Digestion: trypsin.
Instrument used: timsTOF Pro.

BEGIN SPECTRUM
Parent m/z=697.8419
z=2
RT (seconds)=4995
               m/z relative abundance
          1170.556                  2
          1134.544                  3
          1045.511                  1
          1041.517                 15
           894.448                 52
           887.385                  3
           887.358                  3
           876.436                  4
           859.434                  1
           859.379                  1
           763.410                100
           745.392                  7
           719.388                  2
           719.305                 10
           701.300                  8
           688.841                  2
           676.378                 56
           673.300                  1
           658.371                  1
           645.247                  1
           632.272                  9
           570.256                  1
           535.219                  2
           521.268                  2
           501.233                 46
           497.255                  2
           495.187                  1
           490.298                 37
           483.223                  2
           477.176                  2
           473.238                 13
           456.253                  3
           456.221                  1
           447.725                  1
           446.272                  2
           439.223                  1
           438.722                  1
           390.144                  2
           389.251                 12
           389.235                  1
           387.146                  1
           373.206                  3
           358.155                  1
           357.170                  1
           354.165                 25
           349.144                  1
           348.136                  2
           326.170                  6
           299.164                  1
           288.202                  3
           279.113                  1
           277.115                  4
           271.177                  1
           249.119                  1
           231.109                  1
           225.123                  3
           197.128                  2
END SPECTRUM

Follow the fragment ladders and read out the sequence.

Given a precursor m/z of 697.8419 and a charge of 2+, the neutral mass equals 1393.669 Da.

Reading the y ions from the C-terminus, with water plus a proton (19.018) as the start:
y2 288.202: +269.184 = perhaps L/I + R (order unknown)
y3 389.251: +101.049 = T
y4 490.298: +101.047 = T
y5 676.378: +186.080 = W
y6 763.410: +87.032 = S
y7 894.448: +131.038 = M
y8 1041.517: +147.069 = F
y9 1170.556: +129.039 = E
Intact peptide (MH+) less the final y ion: 224.12 = an unread stretch

b series, read from the N-terminus, starting from a proton (1.007):
b? 225.123: +224.116 = an unread stretch
b? 354.165: +129.042 = E
b? 501.233: +147.068 = F
b? 632.272: +131.039 = M
b? 719.305: +87.033 = S

That gives {224.116}EFMSWTT{269.184}; these steps do not settle the rest.

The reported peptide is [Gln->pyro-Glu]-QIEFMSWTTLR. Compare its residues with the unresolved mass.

- [Gln->pyro-Glu]-QI: calculated 224.116, observed 224.116
- LR: calculated 269.185, observed 269.184
The whole peptide comes to 1393.670 Da, against 1393.669 measured.

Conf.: 99%
Fragment ions:
ion	m/z
y(2)	288.202
y(3)	389.251
y(4)	490.298
y(5)	676.378
y(6)	763.410
y(7)	894.448
y(7)^2	447.725
y(8)	1041.517
y(9)	1170.556
b(2)	225.123
b(3)	354.165
b(4)	501.233
b(5)	632.272
b(6)	719.305
y(2)-NH3	271.177
y(5)-H2O	658.371
y(6)-H2O	745.392
y(6)-H2O^2	373.206
y(7)-H2O	876.436
y(7)-H2O^2	438.722
b(4)-H2O	483.223
b(6)-H2O	701.300
a(2)	197.128
a(3)	326.170
a(4)	473.238
precursor-H2O^2	688.841
int(EF)	277.115
int(EFMS)	495.187
y(7)-H2O^2 M+1	439.223